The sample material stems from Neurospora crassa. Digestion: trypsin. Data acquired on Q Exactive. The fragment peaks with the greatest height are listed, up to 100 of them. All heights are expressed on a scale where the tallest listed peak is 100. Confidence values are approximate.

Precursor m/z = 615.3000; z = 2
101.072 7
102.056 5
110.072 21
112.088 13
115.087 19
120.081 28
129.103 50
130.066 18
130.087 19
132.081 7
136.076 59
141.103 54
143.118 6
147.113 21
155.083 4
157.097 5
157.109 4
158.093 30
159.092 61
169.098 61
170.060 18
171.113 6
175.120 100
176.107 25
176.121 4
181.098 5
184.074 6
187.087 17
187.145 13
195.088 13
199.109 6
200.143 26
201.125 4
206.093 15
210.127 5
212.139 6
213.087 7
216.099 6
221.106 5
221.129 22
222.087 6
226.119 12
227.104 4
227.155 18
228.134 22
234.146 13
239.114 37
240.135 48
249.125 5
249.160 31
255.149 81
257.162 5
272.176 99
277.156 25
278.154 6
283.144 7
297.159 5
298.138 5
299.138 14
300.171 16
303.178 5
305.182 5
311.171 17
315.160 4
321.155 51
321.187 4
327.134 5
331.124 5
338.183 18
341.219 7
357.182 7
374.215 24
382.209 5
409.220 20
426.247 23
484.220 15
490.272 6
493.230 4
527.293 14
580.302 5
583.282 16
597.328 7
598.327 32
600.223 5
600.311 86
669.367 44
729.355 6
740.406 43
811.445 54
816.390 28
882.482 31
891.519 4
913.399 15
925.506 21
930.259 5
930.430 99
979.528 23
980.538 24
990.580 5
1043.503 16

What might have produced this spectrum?
WINSEPEAQR
Assignment confidence: 0.99
Alternative assignments: nothing close

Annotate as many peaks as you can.
ion	m/z
y(1)	175.120
y(2)	303.178
y(3)	374.215
y(5)	600.311
y(6)	729.355
y(7)	816.390
y(8)	930.430
b(2)	300.171
y(1)-H2O	157.109
y(1)-NH3	158.093
y(5)-NH3	583.282
y(8)-NH3	913.399
b(4)-NH3	484.220
a(2)	272.176
int PEA	298.138
int NSE	331.124
Imm-Q	101.072
Imm-E	102.056
Imm-R-NH3	112.088
Imm-W	159.092
y(1) M+1	176.121

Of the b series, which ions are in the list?
b2.

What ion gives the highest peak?
The ion y(1) accounts for m/z 175.120: the last residue (R), charge 1+.

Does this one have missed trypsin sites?
Missed sites: 0.

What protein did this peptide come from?
Uncharacterized protein (NCU00571, Q7SF79), residues 98 to 107.